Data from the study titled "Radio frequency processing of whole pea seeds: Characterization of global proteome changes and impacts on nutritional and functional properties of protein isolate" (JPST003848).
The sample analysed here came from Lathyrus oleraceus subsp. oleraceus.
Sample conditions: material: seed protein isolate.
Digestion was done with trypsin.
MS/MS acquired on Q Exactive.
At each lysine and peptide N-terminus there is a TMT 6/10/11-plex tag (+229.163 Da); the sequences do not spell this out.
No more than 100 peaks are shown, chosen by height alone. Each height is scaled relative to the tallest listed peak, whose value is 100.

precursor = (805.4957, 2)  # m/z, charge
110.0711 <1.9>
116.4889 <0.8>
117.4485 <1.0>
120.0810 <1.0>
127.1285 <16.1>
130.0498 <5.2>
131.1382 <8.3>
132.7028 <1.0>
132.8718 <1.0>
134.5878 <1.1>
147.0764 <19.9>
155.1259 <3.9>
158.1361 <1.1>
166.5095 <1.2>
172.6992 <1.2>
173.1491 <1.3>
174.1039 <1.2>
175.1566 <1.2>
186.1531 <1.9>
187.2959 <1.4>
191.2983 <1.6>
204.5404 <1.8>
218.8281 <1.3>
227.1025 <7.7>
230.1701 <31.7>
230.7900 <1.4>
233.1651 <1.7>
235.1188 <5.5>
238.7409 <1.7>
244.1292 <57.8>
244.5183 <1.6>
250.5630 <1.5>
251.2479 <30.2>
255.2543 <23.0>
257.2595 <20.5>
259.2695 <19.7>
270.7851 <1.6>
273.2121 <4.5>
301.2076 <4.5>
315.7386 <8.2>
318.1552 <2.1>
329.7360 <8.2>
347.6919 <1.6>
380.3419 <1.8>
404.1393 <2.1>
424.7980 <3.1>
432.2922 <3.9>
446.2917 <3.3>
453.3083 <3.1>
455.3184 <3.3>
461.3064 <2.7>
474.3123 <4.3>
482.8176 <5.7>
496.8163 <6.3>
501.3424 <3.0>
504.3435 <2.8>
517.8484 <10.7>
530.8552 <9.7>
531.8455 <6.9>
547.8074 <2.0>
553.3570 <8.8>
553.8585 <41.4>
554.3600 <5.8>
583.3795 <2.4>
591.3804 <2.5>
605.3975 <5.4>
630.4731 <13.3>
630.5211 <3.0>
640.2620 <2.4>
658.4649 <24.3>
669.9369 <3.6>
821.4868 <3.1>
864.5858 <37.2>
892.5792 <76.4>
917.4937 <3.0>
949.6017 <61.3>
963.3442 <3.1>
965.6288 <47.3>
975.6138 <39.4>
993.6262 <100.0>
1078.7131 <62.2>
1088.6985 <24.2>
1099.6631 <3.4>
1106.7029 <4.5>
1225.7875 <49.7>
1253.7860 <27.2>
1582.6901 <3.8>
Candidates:
  AKPHTIFLPQ (99%)
Mods: only the fixed ones
Chemical formula: C71[13C]8H126N16[15N]2O17
Monoisotopic mass: 1608.9757 Da
Precursor error: +0.7 ppm
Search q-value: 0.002
Measured neutral mass: 1608.977 Da
Ion assignments: [(993.6262, "b5"), (892.5792, "b4"), (1078.7131, "a6"), (244.1292, "y2"), (1225.7875, "a7"), (965.6288, "a5"), (553.8585, "b6++"), (975.6138, "b5-H2O"), (864.5858, "a4"), (230.1701, "tag ion"), (1253.7860, "b7"), (658.4649, "b2"), (1088.6985, "b6-H2O"), (147.0764, "y1"), (127.1285, "reporter ion"), (630.4731, "a2"), (131.1382, "reporter ion"), (227.1025, "y2-NH3"), (554.3600, "b6++ M+1"), (235.1188, "int PH"), (273.2121, "a1"), (301.2076, "b1"), (1106.7029, "b6"), (455.3184, "int KP"), (110.0711, "Imm-H"), (120.0810, "Imm-F")]